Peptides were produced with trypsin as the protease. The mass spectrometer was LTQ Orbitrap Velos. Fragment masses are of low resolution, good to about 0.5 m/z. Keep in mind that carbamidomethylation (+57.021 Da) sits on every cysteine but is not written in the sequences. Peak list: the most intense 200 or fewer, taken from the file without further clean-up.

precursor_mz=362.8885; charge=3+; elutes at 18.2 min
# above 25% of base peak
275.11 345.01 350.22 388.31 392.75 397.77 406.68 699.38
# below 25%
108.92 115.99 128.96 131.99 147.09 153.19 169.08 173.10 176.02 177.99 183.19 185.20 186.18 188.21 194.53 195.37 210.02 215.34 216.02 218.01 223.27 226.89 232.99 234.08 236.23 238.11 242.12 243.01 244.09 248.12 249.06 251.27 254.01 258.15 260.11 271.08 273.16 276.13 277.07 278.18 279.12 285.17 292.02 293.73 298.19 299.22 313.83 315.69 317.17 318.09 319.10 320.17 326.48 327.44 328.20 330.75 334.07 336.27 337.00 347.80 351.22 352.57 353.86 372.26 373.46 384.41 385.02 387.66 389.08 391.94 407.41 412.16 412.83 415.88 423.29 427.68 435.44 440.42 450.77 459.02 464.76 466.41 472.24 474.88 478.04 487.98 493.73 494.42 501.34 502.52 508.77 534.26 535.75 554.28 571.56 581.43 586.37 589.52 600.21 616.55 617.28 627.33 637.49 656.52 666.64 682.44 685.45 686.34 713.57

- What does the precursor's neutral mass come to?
  Using (m/z − 1.00728) × 3, the mass is 1085.644 Da.

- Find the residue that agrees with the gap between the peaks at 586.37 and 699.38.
  They sit 113.01 apart, and that matches leucine or isoleucine (L/I) (residue mass 113.08).

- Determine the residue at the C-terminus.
  K, that is, lysine.

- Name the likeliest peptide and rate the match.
  GKVVSDLLGAK
Estimated confidence: 99%

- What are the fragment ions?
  {"275.11": "y3+", "406.68": "b8++", "350.22": "b7++", "388.31": "y4+", "699.38": "b7+", "397.77": "b8-H2O++", "435.44": "b9++", "586.37": "b6+", "218.01": "y2+", "194.53": "y4++", "251.27": "y5++", "186.18": "b2+", "501.34": "y5+"}

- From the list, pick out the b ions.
  b2, b6, b7, b8 and b9.